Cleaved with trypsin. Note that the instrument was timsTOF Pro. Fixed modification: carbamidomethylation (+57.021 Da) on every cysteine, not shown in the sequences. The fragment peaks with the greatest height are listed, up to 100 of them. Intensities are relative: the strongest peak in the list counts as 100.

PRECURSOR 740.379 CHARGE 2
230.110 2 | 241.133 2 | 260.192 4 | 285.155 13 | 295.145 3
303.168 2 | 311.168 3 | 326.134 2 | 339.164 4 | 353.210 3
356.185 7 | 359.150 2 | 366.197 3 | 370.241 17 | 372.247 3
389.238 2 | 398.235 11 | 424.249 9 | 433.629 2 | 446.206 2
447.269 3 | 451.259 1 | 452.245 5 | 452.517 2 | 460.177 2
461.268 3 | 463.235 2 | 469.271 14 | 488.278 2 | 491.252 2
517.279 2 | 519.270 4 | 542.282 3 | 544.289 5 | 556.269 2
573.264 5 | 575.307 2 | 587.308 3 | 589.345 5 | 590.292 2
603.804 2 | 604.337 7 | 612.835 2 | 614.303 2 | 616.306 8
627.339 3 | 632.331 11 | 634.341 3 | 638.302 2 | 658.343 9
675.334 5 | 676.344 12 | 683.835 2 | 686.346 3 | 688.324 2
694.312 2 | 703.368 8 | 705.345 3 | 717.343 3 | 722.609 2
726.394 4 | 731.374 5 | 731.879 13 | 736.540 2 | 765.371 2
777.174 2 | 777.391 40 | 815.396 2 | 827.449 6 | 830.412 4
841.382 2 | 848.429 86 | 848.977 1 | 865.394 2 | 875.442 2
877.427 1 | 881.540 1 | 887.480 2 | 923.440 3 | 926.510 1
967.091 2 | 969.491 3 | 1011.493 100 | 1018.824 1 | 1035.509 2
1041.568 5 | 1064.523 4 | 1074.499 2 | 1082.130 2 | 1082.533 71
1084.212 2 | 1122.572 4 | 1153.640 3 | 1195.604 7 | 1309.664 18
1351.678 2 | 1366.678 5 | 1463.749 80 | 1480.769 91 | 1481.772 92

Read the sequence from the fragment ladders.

Precursor neutral mass is 1478.743 Da (m/z 740.379, charge state 2+).

y series | from C-terminus | start H2O + H+ (19.018):
y2 260.192: +241.174 = a gap (could be K + L/I, in either order)
y3 389.238: +129.046 = E
y 575.307: +186.069 = a gap (could be W, or A + D, or E + G, in either order)
y 676.344: +101.037 = T
y 777.391: +101.047 = T
y 848.429: +71.038 = A
y 1011.493: +163.064 = Y
y 1082.533: +71.040 = A
y 1195.604: +113.071 = L/I
y 1309.664: +114.060 = N
y 1366.678: +57.014 = G
Step from the last y ion to MH+: 113.07 = L/I

b series, read from the N-terminus, beginning at a proton (1.007):
b 285.155: +284.148 = a gap (could be Q + R, in either order)
b 398.235: +113.080 = L/I
b 469.271: +71.036 = A
b 632.331: +163.060 = Y
b 703.368: +71.037 = A

These singly charged ions give only part of the sequence: LGNLAYATT(186.069 Da)E(241.174 Da). Read L as L or I.

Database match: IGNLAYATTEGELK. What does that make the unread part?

Gap 186.069 -> EG (186.064)
Gap 241.174 -> LK (241.179)
Peptide mass: 1478.762 Da (calculated).

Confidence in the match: secure
Marked peaks: 260.192 y2 | 285.155 b3 | 370.241 a4 | 389.238 y3 | 398.235 b4 | 451.259 b5-H2O | 452.245 b5-NH3 | 469.271 b5 | 575.307 y5 | 604.337 a6 | 632.331 b6 | 658.343 y6-H2O | 675.334 y13-NH3++ | 676.344 y6 | 683.835 y13++ | 686.346 b7-NH3 | 703.368 b7 | 731.374 p-H2O++ | 731.879 p-NH3++ | 777.391 y7 | 830.412 y8-H2O | 848.429 y8 | 1011.493 y9 | 1064.523 y10-H2O | 1074.499 b11-NH3 | 1082.533 y10 | 1195.604 y11 | 1309.664 y12 | 1366.678 y13